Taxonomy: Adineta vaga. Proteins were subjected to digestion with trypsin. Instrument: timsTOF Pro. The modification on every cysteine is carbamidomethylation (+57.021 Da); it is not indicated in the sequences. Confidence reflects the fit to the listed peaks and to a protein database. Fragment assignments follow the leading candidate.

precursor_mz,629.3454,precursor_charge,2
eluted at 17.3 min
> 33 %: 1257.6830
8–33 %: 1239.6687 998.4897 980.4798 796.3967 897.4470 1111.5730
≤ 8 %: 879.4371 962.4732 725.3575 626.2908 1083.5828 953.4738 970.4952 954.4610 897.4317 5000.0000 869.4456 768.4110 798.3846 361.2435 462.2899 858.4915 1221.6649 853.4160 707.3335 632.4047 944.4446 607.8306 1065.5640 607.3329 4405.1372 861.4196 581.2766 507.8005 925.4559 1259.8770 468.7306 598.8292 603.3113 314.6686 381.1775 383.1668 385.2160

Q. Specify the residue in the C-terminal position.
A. Lysine (K).

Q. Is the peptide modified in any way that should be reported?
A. No, none to report.

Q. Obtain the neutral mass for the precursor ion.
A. 1256.676 Da. Working: subtract the proton mass 1.00728 from the m/z, then multiply by 2.

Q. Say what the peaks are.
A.
mz,ion
361.24,y3
383.17,b3-NH3
462.29,y4
507.80,y9 2+
626.29,b5
632.40,y6
725.36,b6
796.40,b7
858.49,y8
869.45,a8
879.44,b8-H2O
897.45,b8
970.50,a9
980.48,b9-H2O
998.49,b9
1083.58,a10
1111.57,b10
1257.68,precursor

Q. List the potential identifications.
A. QDRPEVATTIK
Posterior probability: 0.99

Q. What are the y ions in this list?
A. y3, y4, y6, y8 and y9.